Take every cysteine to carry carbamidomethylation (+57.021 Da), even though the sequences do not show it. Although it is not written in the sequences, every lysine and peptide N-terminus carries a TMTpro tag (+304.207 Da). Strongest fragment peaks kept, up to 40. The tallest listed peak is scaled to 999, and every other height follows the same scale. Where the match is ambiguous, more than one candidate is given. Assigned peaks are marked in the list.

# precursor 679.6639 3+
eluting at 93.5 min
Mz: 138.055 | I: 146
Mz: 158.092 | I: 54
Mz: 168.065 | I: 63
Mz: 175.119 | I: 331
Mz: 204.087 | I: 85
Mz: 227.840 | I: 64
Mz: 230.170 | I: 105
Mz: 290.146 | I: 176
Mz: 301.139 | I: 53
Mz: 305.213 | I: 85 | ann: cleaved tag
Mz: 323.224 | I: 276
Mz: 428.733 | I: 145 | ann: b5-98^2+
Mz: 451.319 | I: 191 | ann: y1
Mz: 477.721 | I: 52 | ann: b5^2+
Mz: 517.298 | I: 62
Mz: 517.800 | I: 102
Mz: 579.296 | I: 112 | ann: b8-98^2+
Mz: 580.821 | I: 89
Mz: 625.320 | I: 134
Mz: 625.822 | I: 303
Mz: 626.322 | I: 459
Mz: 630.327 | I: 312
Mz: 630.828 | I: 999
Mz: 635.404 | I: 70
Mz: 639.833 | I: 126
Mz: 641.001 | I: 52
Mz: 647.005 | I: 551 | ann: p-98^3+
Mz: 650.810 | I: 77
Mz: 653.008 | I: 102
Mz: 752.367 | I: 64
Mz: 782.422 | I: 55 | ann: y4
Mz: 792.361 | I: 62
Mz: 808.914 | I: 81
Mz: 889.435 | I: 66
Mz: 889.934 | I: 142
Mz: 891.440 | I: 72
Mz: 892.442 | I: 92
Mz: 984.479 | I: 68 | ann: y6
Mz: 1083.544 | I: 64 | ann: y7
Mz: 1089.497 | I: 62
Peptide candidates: {"RNPS(+79.97)DVSDESDK": "90%"}
Mods: phosphorylation on S4; Error: -0.5 ppm; Share of listed intensity explained: 21%; Bond coverage: 4 of 11; Source protein: Neuron navigator 2 (NAV2, Q8IVL1); Protein's organism: Homo sapiens; Precursor neutral mass: 2035.970 Da; Residues whose order the peaks leave open: R1-D5, S7-D8, E9-D11

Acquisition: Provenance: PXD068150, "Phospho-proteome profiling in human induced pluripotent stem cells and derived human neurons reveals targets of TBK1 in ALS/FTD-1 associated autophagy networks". The biological material was derived from Homo sapiens. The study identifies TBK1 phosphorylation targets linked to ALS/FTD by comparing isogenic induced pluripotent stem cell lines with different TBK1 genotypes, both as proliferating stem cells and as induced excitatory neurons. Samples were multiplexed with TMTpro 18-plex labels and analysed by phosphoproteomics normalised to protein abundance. Conditions of this sample: method: TMTpro 18-plex, Orbitrap HCD MS2. Protease for the digest: trypsin. How were the ions fragmented? By HCD.